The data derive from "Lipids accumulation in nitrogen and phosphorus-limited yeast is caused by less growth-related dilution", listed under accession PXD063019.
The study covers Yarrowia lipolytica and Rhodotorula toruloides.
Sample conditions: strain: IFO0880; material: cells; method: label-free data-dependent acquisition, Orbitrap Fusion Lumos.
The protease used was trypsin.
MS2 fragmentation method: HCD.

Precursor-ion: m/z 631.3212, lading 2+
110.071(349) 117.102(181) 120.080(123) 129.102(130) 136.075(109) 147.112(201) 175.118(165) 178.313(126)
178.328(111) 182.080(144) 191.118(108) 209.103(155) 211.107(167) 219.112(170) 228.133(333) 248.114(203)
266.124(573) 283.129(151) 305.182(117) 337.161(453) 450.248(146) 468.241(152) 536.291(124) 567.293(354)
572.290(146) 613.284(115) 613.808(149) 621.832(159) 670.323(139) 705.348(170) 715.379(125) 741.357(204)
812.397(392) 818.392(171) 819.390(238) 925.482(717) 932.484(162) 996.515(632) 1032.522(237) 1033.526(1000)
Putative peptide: GAHAIAAMAYGTK
Conf.: 0.99
Lower-ranked matches: n/a
Formula: C55H88N16O16S; Theoretical neutral mass: 1260.6285 Da; Error: -0.5 ppm; Explained intensity: 54%; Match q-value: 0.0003; Order not shown by the fragments: G1-A2, M8-A9, G11-T12
Marked peaks:
110.071(349)(immonium H) 117.102(181)(?) 120.080(123)(?) 129.102(130)(y1-H2O) 136.075(109)(immonium Y) 147.112(201)(y1) 175.118(165)(?) 178.313(126)(?)
178.328(111)(?) 182.080(144)(?) 191.118(108)(?) 209.103(155)(int(AH)) 211.107(167)(?) 219.112(170)(?) 228.133(333)(?) 248.114(203)(b3-H2O)
266.124(573)(b3) 283.129(151)(?) 305.182(117)(y3) 337.161(453)(b4) 450.248(146)(b5) 468.241(152)(y4) 536.291(124)(?) 567.293(354)(y11++)
572.290(146)(?) 613.284(115)(?) 613.808(149)(?) 621.832(159)(?) 670.323(139)(y6) 705.348(170)(b8-H2O) 715.379(125)(?) 741.357(204)(y7)
812.397(392)(y8) 818.392(171)(?) 819.390(238)(?) 925.482(717)(y9) 932.484(162)(?) 996.515(632)(y10) 1032.522(237)(?) 1033.526(1000)(?)